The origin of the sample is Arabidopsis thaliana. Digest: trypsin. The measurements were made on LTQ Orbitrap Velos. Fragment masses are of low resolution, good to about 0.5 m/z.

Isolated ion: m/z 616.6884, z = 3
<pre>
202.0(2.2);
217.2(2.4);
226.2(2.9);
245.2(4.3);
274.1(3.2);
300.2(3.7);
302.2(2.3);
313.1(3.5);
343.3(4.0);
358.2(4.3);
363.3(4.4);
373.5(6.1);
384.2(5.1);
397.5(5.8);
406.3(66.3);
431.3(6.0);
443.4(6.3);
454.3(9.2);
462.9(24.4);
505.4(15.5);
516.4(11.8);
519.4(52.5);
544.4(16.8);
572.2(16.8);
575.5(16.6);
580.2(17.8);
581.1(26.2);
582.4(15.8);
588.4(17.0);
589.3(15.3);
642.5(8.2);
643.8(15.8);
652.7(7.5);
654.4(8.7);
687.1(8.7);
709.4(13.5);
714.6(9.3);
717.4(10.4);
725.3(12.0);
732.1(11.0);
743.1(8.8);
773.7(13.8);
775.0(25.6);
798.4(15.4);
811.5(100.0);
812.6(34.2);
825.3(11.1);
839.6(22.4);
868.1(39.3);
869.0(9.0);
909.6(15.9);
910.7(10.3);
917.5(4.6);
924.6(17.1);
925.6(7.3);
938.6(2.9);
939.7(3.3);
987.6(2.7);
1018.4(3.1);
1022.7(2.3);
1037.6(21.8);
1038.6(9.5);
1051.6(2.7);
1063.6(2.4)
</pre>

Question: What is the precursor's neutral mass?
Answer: That works out to 1847.043 Da: (m/z − 1.00728) × 3.

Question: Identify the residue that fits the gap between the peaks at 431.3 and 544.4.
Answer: Here the gap is 113.1, a match for leucine or isoleucine (L/I) with its residue mass of 113.1.

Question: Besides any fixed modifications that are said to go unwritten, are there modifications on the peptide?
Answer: No modifications to list.

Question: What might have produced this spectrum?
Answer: KPSPIQMAAIPLGLQQR [98%]

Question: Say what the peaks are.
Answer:
226.2 b2
313.1 b3
406.3 y7^2
431.3 y3
462.9 b9^2 or y8^2
505.4 b5-H2O
519.4 b10^2
544.4 y4
709.4 b14^2
773.7 b15^2
811.5 y7
812.6 y7 isotope
924.6 y8 or b9
1037.6 b10
1038.6 b10 isotope

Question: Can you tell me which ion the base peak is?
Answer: The peak at m/z 811.5 belongs to y7, i.e. the last 7 residues (PLGLQQR), charge 1+.

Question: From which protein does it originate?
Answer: DEAD-box ATP-dependent RNA helicase 21 (RH21, P93008), residues 335 to 351 (not unique: other genes encoding it, 1).

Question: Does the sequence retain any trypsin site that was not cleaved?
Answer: None present.